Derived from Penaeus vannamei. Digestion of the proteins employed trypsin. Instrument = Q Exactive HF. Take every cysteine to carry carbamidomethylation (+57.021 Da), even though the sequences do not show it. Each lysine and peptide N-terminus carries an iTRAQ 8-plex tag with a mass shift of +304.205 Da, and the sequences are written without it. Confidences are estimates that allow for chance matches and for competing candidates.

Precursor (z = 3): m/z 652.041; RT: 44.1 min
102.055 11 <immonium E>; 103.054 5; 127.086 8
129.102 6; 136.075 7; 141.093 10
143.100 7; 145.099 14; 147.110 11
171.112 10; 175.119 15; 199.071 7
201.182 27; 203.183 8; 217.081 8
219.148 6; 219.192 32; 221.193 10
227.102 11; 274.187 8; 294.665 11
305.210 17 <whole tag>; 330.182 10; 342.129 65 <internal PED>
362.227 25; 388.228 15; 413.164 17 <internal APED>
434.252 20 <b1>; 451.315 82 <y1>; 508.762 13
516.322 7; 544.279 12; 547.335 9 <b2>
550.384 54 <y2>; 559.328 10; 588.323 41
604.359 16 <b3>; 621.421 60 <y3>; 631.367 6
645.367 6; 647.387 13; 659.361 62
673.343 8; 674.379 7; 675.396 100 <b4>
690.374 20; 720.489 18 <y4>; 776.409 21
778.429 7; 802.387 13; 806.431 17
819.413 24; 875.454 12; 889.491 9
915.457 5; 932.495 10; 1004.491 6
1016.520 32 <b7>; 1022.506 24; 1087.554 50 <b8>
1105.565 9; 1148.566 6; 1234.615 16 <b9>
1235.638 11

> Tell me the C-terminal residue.
Lysine, K.

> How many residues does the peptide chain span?
13 amino acid residues.

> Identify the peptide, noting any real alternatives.
ELGAPEDAFVAVK (prob. 99%)

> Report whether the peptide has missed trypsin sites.
None present.

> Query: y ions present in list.
y1, y2, y3 and y4.

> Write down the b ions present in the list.
b1, b2, b3, b4, b7, b8 and b9.